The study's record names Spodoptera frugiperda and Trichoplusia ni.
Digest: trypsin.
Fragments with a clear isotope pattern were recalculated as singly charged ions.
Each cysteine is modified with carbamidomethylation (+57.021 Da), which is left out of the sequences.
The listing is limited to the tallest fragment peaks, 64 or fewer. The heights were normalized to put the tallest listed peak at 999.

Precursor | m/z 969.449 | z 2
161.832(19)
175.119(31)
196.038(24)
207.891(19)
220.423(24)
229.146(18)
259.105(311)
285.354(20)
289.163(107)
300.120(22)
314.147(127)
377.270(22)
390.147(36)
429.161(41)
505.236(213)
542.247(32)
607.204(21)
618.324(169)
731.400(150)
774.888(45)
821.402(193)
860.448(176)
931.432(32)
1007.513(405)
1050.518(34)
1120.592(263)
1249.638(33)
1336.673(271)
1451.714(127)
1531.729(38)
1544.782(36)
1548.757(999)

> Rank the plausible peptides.
GSNMPDSELFELISENR
Reliability: 0.99

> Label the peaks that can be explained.
175.12	y1
259.11	b3
289.16	y2
300.12	int(PDS)
390.15	b4
429.16	int(PDSE)
505.24	y4
542.25	int(PDSEL)
618.32	y5
731.40	y6
774.89	y13²⁺
860.45	y7
1007.51	y8
1120.59	y9
1249.64	y10
1336.67	y11
1451.71	y12
1531.73	y13-NH3
1548.76	y13

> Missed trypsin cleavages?
Missed cleavages: none.

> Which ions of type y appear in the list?
y1, y2, y4, y5, y6, y7, y8, y9, y10, y11, y12 and y13.